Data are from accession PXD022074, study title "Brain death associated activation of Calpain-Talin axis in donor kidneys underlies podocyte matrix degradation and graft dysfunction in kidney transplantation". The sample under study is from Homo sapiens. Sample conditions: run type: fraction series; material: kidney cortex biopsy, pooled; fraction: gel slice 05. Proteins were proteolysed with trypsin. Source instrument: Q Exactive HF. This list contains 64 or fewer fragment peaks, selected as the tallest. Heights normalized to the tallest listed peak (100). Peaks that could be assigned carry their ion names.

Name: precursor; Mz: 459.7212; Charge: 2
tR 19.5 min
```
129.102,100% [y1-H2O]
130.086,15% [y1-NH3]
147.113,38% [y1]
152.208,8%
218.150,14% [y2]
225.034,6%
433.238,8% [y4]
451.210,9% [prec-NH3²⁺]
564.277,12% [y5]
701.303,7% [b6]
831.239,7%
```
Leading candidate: (pyro)-QDKMTNAK
Certainty: confident, 99%
Formula: C37H63N11O14S
Theoretical neutral mass: 917.4277 Da
Precursor mass error: +0.2 ppm
Matched intensity: 90%
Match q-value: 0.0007
Residues whose order the peaks leave open: Q1-K3, T5-N6